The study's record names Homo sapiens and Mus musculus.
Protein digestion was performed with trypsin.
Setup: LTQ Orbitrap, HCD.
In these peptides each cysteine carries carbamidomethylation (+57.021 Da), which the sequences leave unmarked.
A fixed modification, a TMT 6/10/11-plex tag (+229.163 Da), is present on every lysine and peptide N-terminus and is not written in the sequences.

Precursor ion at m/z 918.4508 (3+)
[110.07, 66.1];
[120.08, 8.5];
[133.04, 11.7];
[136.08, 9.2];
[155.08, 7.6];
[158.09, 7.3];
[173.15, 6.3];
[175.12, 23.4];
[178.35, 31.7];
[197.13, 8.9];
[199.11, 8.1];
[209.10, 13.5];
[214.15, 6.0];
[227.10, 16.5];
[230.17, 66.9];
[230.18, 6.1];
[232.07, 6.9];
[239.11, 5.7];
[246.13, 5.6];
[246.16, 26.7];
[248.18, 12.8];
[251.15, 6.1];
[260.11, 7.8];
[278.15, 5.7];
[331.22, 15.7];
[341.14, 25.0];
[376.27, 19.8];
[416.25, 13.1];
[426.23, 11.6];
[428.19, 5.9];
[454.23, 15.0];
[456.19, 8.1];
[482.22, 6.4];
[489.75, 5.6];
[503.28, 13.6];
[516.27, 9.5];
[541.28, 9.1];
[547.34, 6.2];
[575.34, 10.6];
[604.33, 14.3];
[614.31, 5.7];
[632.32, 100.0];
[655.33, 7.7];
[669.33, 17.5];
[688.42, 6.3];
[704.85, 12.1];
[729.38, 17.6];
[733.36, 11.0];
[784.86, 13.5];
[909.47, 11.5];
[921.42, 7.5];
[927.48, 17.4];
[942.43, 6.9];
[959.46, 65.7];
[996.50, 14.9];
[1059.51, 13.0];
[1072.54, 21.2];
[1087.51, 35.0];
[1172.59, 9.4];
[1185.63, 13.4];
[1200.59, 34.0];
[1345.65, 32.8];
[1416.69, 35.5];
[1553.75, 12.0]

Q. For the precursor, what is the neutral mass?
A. A neutral mass of 2752.331 Da follows from (m/z − 1.00728) × 3.

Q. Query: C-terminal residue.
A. R (arginine).

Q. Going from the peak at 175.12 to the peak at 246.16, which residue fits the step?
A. Difference 71.04, in line with alanine (A) (residue mass 71.04).

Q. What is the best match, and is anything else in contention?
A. WSEPPTCLHACIIPENIMEAR (confidence 99%)

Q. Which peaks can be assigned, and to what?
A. 175.12 (y1), 246.16 (y2), 733.36 (y6), 959.46 (y8), 1072.54 (y9), 1185.63 (y10), 1345.65 (y11), 1416.69 (y12), 1553.75 (y13), 416.25 (b1), 503.28 (b2), 632.32 (b3), 729.38 (b4), 927.48 (b6), 1087.51 (b7), 1200.59 (b8), 669.33 (b9²⁺), 704.85 (b10²⁺), 784.86 (b11²⁺), 158.09 (y1-NH3), 942.43 (y8-NH3), 614.31 (b3-H2O), 909.47 (b6-H2O), 604.33 (a3), 1059.51 (a7), 1172.59 (a8), 199.11 (int. PT), 209.10 (int. HA), 227.10 (int. EP), 232.07 (int. AC), 251.15 (int. LH), 341.14 (int. PEN), 454.23 (int. IPEN), 456.19 (int. PPTC), 482.22 (int. CLHA), 110.07 (imm(H)), 133.04 (imm(C(cam))), 230.17 (tag ion)

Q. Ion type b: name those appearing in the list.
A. b1, b2, b3, b4, b6, b7, b8, b9, b10 and b11.

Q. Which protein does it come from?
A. Complement factor H-related protein C (Cfhr4, Q0KHD3, Mus musculus), residues 807 to 827.

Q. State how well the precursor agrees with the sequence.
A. The calculated m/z comes out at 918.4519, for an error of -1.2 ppm.

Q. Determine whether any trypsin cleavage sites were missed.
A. The peptide contains none.